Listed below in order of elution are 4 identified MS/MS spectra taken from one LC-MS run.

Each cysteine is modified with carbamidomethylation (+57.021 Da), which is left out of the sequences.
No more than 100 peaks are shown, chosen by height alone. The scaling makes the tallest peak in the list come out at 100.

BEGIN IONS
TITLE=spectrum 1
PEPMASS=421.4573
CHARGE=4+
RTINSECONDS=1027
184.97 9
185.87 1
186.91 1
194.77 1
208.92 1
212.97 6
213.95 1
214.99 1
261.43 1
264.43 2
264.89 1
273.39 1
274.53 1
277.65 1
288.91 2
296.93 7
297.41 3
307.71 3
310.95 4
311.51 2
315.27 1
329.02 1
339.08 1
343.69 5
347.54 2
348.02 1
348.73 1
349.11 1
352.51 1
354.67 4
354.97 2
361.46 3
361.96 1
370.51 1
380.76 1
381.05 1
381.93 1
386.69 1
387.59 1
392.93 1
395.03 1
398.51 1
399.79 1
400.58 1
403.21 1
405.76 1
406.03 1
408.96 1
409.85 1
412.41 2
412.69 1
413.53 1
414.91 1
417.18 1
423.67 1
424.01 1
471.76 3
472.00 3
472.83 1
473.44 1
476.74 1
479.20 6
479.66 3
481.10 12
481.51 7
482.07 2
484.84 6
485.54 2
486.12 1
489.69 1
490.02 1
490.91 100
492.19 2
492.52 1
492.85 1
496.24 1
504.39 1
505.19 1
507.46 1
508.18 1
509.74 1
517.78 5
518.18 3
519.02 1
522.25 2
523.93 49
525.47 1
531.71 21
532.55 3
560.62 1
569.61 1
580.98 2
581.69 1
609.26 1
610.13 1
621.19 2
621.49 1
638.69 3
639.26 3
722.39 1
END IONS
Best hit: IVGHDVTN[Deamidated]GNEEGGRK (prob. 85%) / IVGHDVTNGN[Deamidated]EEGGRK (prob. 5%)
The fragments leave the site open.
Precursor error: -1.1 ppm; Residues whose order the peaks leave open: G3-V6, N8-K16
Matched peaks (first sequence): y_14(3+) (490.91), y_15(3+) (523.93), y_10(2+) (531.71), y_9(2+) (481.10), a_2 (184.97), b_6 (621.19)

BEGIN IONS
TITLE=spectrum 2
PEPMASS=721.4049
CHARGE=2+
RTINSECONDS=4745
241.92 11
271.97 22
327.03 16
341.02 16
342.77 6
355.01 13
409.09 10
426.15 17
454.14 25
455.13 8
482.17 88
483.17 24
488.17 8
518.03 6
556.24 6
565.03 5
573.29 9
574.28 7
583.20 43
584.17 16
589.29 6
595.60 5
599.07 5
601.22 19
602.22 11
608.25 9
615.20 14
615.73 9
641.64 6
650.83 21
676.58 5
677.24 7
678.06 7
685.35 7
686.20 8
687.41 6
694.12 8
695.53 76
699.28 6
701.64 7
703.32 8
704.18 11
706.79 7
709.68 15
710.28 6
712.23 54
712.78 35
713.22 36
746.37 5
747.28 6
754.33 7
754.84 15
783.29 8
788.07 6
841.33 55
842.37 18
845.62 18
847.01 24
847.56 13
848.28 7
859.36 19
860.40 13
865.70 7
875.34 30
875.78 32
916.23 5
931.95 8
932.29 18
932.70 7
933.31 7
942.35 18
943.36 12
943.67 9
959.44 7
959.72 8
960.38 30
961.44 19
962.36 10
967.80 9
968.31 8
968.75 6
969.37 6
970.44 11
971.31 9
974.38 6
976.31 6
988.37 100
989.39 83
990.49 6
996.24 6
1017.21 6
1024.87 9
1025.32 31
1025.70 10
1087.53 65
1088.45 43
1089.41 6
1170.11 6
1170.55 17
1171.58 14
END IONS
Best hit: LGAIVFEETPLPR (prob. 99%)
Precursor error: -1.7 ppm; Residues whose order the peaks leave open: L1-A3, P10-L11, P12-R13
Matched peaks: y_8 (988.37), y_4 (482.17), y_9 (1087.53), y_7 (841.33), y_9 M+1 (1088.45), y_5 (583.20), b_9 (960.38), b_5 (454.14), y_4 M+1 (483.17), y_2 (271.97), b_8 (859.36), b_9 M+1 (961.44), b_6 (601.22), y_7 M+1 (842.37), b_9-18 (942.35), b_11 (1170.55), a_5 (426.15), y_5 M+1 (584.17), a_4 (327.03), b_11 M+1 (1171.58), b_8 M+1 (860.40), b_4 (355.01), b_9-18 M+1 (943.36), b_3 (241.92), a_6 (573.29), b_5 M+1 (455.13)

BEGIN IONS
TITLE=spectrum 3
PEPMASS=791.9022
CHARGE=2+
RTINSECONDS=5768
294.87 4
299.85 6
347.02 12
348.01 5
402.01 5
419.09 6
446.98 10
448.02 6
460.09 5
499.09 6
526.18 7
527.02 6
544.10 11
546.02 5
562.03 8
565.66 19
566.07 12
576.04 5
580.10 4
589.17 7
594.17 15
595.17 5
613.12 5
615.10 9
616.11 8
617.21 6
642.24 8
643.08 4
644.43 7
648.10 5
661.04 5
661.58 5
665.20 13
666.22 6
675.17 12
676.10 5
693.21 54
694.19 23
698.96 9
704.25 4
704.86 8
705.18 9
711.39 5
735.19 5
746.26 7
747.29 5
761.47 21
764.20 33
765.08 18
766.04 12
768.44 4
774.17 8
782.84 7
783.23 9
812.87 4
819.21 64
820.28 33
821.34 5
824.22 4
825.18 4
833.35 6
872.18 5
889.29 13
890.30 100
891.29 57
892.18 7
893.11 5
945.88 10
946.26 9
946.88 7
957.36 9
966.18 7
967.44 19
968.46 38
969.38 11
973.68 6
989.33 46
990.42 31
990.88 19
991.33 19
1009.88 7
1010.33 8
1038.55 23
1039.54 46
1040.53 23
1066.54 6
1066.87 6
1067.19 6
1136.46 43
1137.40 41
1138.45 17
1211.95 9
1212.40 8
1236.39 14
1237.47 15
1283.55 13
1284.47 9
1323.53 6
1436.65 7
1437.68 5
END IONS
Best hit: GELFFVAN[Deamidated]DEISLK (prob. 95%)
Precursor error: -1.8 ppm; Residues whose order the peaks leave open: G1-E2
Matched peaks: y_8 (890.30), y_7 (819.21), y_8 M+1 (891.29), b_6 (693.21), y_9 (989.33), y_10 (1136.46), y_7 M+1 (820.28), b_7 (764.20), y_9 M+1 (990.42), b_6 M+1 (694.19), b_7 M+1 (765.08), b_5 (594.17), b_11 (1236.39), y_11 (1283.55), a_6 (665.20), y_3 (347.02), b_6-18 (675.17), a_5 (566.07), b_4 (446.98), y_12(2+) (698.96), y_11 M+1 (1284.47), y_11(2+) (642.24), prec-18(2+) (782.84), b_13 (1436.65), y_5 (589.17), b_7-18 (746.26), a_4 (419.09), b_12 (1323.53), b_5-18 (576.04), b_5 M+1 (595.17), b_13 M+1 (1437.68), y_4 (460.09), b_6-18 M+1 (676.10), y_6 (704.25)

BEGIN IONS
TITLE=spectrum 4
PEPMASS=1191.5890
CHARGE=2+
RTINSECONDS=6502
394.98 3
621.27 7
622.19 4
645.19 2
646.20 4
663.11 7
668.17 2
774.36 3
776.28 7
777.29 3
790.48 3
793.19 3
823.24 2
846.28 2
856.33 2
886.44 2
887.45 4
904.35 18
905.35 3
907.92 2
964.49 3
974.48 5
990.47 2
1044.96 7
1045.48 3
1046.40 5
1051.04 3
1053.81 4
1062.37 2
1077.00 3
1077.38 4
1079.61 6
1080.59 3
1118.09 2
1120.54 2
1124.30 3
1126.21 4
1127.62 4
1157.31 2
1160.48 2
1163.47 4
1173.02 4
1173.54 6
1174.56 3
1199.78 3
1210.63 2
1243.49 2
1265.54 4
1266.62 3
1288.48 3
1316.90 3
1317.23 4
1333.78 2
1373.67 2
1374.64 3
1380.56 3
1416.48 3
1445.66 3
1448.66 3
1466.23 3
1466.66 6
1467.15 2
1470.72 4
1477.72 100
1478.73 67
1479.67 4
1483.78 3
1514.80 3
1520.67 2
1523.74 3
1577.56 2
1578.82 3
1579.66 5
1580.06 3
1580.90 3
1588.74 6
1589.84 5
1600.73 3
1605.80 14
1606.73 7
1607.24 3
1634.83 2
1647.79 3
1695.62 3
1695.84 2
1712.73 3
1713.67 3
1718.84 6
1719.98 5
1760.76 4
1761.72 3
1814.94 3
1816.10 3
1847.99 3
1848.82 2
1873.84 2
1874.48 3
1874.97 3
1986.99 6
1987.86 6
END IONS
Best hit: YELQELQPDWDETILLGYR picked at isotope +1 (prob. 99%)
Protein: NAD(+) diphosphatase (nudC, A0A7Y2R9Y0); Residues: 73-91; Residues whose order the peaks leave open: Y1-Q4, E12-T13, G17-R19
Matched peaks: y_12 (1477.72), y_12 M+1 (1478.73), b_7 (904.35), y_13 (1605.80), y_5 (621.27), b_6 (776.28), y_13 M+1 (1606.73), b_16 M+1 (1987.86), y_13-17 (1588.74), b_16 (1986.99), y_9 (1079.61), y_14 (1718.84), y_14 M+1 (1719.98), y_13-17 M+1 (1589.84), b_14 (1760.76), b_7-17 (887.45), b_5-17 (646.20), y_10 (1265.54), b_7 M+1 (905.35), y_10 M+1 (1266.62), y_11 (1380.56), y_9 M+1 (1080.59), y_8 (964.49), b_13 (1647.79), y_15 (1847.99), b_14 M+1 (1761.72), b_6 M+1 (777.29), b_7-18 (886.44), b_5-18 (645.19), y_15 M+1 (1848.82), b_15 (1873.84)

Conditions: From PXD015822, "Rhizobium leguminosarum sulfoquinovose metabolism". Biological source: Rhizobium cf. leguminosarum. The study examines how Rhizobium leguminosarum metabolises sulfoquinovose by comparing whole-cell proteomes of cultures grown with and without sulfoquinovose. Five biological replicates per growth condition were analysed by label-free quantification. Protein cleavage by trypsin. Spectra were recorded on LTQ Orbitrap Elite using CID fragmentation. Fragment masses are of low resolution, good to about 0.5 m/z.